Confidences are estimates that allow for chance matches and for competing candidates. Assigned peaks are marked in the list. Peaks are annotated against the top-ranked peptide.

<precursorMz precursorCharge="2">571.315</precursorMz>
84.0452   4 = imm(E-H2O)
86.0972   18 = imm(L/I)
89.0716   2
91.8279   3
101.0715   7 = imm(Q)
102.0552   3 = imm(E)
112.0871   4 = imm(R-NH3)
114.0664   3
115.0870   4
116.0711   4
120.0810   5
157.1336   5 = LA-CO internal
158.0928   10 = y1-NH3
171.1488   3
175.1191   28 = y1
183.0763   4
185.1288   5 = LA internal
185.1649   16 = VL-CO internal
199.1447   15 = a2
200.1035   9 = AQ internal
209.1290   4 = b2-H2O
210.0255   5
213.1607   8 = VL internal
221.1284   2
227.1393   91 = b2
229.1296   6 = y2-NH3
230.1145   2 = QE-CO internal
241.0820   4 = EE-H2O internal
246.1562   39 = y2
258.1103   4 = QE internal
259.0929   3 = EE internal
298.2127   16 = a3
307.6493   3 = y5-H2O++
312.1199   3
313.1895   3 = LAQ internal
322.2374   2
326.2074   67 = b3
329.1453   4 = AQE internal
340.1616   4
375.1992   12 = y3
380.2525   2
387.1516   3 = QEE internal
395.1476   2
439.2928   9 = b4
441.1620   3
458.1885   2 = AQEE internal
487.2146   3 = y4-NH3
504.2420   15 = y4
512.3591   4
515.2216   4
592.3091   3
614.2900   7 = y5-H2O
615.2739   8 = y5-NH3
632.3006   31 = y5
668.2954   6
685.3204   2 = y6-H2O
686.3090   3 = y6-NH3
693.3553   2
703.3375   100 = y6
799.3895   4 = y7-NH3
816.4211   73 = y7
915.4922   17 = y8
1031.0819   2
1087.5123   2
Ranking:
1. (+27.99)-VVVLAQEEAR [90%]
PTMs: formylation on the N-terminus | Formula: C49H84N14O17 | Protein's organism: Mycolicibacterium smegmatis | Measured neutral mass: 1140.615 Da | Order not shown by the fragments: V1-V2

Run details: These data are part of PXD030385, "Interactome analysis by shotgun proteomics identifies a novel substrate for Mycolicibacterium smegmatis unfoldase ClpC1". The sample comes from Mycolicibacterium smegmatis MC2 155. Recorded for this sample: strain: MC2155; treatment: anti-FLAG co-immunoprecipitation. Protease for the digest: trypsin. Mass spectrometer: Q Exactive.